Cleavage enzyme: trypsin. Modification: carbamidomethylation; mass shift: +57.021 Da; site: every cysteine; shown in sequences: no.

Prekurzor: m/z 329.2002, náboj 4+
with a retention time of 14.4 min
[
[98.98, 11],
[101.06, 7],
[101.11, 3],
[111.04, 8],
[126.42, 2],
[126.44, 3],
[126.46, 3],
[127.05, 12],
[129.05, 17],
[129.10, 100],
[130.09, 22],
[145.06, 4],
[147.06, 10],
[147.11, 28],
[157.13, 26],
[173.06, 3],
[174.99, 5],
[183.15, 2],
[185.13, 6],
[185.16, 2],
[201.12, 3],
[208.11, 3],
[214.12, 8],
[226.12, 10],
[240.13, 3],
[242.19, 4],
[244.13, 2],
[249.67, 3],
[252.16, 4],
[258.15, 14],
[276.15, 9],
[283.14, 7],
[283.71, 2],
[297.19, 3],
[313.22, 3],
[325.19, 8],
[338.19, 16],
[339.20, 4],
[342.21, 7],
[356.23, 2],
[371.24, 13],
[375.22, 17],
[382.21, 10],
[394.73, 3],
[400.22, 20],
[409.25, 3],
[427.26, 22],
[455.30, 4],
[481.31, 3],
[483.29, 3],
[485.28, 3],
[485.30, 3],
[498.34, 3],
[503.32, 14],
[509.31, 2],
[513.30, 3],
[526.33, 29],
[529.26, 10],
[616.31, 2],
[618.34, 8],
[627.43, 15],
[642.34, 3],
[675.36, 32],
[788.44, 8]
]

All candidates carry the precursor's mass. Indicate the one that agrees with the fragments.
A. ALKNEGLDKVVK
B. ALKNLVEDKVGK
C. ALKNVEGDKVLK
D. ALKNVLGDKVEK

D
Matches (b and y ions) = 5 for A, 6 for B, 7 for C and 14 for D.

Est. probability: 0.99
Fragment annotation: y(1) (147.11), y(2) (276.15), y(3) (375.22), y(4) (503.32), y(4)^2 (252.16), y(5) (618.34), y(6) (675.36), y(6)^2 (338.19), y(7) (788.44), y(7)^2 (394.73), b(2) (185.13), b(3) (313.22), b(4) (427.26), b(5) (526.33), y(1)-H2O (129.10), y(1)-NH3 (130.09), y(2)-H2O (258.15), y(4)-H2O (485.30), b(4)-H2O (409.25), a(2) (157.13), a(5) (498.34), int. GD-CO (145.06), int. GD (173.06), int. NV (214.12), int. LK (242.19), int. DK (244.13), int. KNV (342.21), int. GDKV (400.22), int. LKNV (455.30), imm K (101.11)